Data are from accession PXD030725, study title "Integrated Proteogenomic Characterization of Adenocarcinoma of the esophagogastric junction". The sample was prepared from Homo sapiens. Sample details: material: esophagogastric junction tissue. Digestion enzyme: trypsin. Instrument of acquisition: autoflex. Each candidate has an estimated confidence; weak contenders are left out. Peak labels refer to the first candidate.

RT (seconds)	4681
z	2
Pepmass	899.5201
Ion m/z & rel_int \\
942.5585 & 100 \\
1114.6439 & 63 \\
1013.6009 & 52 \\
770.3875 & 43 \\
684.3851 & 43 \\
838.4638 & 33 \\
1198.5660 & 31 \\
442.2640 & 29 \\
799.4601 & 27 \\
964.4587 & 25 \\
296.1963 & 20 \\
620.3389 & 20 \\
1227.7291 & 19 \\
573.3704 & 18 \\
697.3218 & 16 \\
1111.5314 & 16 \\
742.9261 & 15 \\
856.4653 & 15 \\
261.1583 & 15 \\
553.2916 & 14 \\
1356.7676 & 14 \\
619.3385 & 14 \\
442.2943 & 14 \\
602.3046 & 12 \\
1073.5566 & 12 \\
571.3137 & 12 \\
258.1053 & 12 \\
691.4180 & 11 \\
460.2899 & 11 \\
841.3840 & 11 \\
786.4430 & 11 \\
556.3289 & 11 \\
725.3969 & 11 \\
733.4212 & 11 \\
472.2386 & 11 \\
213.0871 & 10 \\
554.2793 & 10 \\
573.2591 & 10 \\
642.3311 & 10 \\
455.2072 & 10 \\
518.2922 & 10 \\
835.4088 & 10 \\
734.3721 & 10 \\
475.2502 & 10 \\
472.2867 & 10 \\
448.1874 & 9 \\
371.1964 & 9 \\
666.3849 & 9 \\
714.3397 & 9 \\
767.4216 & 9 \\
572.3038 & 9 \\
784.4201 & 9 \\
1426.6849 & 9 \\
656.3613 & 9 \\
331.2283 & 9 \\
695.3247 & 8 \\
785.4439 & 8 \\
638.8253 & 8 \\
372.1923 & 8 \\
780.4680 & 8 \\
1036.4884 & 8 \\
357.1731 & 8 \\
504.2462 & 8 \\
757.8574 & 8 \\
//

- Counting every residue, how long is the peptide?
  17 residues in total.

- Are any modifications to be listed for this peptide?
  No.

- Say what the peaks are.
  518.2922 y5
619.3385 y6
942.5585 y9
1013.6009 y10
1114.6439 y11
1227.7291 y12
1356.7676 y13
742.9261 y14^2
799.4601 y15^2
442.2640 b4
571.3137 b5
684.3851 b6
785.4439 b7
856.4653 b8
602.3046 y6-NH3
296.1963 b3-H2O
553.2916 b5-H2O
554.2793 b5-NH3
666.3849 b6-H2O
767.4216 b7-H2O
838.4638 b8-H2O
472.2386 int TIQE

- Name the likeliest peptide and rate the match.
  VTIQELTAPLLTTAQAK [0.99]